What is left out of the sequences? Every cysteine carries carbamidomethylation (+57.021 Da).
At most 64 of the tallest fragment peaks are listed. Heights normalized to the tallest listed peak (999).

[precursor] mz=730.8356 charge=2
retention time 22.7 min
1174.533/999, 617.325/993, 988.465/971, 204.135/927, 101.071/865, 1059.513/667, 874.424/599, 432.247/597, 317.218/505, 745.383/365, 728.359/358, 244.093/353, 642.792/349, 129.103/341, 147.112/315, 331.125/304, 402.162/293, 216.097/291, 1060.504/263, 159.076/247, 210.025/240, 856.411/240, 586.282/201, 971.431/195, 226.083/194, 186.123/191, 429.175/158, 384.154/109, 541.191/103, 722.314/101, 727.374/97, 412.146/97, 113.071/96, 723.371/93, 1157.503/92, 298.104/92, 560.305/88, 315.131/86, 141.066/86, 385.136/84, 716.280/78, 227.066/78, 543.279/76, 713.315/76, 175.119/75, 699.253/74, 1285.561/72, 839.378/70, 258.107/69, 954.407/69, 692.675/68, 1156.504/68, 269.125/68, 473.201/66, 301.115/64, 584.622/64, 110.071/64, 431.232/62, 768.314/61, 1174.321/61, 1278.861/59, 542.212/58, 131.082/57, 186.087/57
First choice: ASQDANEQGQDLGK
Estimated probability: 99%
Chemical formula: C57H93N19O26
Calculated mass: 1459.6539 Da
Bonds covered: 12 of 13
Precursor neutral mass: 1459.657 Da
Fragment assignments:
mz,ion
1174.533,y11
617.325,y6
988.465,y9
204.135,y2
101.071,imm(Q)
1059.513,y10
874.424,y8
432.247,y4
317.218,y3
745.383,y7
728.359,y7-NH3
244.093,int QD
642.792,y12-H2O(2+)
129.103,y1-H2O
147.112,y1
331.125,int SQD
402.162,b4
216.097,int SQ
159.076,b2
856.411,y8-H2O
971.431,y9-NH3
186.123,y2-H2O
429.175,int QDAN
384.154,b4-H2O
722.314,p-NH3(2+)
727.374,y7-H2O
1157.503,y11-NH3
560.305,y5
315.131,int QDA
141.066,b2-H2O
385.136,b4-NH3
716.280,b7
543.279,y5-NH3
699.253,b7-NH3
1285.561,y12-NH3
258.107,int EQ
269.125,b3-H2O
473.201,b5
301.115,int DAN
131.082,a2
186.087,int AN

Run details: Sample: Homo sapiens. Experimental condition: material: lung tissue; clinical group: lung adenocarcinoma tumor; method: nanoLC-MS/MS, Q Exactive Plus, data-dependent, label-free. Ions fragmented via HCD.